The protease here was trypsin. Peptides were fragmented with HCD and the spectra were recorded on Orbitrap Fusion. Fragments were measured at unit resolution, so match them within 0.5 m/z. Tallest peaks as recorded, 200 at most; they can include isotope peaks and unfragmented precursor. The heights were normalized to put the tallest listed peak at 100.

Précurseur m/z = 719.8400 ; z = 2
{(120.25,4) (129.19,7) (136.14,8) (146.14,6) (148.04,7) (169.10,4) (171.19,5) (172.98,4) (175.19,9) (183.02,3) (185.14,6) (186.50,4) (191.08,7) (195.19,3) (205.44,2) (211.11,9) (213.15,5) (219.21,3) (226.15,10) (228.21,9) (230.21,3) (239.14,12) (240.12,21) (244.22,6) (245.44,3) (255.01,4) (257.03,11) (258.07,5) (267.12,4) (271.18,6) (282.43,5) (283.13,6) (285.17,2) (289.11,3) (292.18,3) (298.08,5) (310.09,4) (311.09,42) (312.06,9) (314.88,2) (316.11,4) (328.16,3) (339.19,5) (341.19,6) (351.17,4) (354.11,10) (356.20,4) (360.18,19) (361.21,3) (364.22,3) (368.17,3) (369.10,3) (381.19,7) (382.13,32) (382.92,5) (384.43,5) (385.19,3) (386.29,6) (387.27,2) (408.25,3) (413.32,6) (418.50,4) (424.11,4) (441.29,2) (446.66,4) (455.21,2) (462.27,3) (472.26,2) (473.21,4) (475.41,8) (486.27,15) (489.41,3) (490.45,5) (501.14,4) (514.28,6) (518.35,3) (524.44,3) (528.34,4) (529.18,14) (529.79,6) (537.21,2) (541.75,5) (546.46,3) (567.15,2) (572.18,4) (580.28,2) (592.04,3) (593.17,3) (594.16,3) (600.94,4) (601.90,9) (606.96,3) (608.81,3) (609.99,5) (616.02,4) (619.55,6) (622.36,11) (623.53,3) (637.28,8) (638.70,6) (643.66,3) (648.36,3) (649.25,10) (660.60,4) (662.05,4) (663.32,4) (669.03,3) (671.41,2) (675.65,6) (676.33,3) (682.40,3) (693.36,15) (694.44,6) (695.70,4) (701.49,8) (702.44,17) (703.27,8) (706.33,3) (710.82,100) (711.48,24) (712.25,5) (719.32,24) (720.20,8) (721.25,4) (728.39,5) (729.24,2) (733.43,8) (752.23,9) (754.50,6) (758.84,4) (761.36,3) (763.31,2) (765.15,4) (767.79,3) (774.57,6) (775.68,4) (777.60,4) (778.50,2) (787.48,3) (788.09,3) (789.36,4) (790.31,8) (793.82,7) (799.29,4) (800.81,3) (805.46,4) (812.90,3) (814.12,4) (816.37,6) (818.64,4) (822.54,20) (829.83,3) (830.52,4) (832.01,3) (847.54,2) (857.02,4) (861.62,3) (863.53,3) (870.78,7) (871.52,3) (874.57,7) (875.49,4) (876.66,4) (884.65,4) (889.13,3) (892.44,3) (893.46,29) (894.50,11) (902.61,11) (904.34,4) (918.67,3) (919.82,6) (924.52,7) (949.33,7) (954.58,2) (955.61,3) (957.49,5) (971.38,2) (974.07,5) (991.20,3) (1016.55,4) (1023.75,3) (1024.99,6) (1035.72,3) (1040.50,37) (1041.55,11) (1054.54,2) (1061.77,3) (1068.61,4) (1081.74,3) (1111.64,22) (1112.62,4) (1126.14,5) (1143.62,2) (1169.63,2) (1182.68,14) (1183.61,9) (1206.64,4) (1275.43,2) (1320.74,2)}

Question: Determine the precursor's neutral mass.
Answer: Multiplying (m/z − 1.00728) by 2 gives a neutral mass of 1437.665 Da.

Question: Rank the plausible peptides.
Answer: QQAAFAEAFDGQR (secure)

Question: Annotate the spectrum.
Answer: 175.19: y1, 360.18: y3, 475.41: y4, 622.36: y5, 693.36: y6, 822.54: y7, 893.46: y8, 1040.50: y9, 1111.64: y10, 1182.68: y11, 257.03: b2, 328.16: b3, 239.14: b2-18, 240.12: b2-17, 311.09: b3-17, 381.19: b4-18, 382.13: b4-17, 528.34: b5-18, 529.18: b5-17, 728.39: b7-18, 710.82: precursor-18^2, 361.21: y3 13C, 623.53: y5 13C, 694.44: y6 13C, 729.24: b7-18 13C, 894.50: y8 13C, 1041.55: y9 13C, 1112.62: y10 13C, 1183.61: y11 13C

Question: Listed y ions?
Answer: y1, y3, y4, y5, y6, y7, y8, y9, y10 and y11.

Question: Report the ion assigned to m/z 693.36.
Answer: m/z 693.36, ion y6, the last 6 residues (AFDGQR), charge 1+.

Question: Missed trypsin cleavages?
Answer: It has none.

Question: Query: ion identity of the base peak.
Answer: The peak at m/z 710.82 belongs to precursor-18^2, i.e. the whole peptide after loss of water.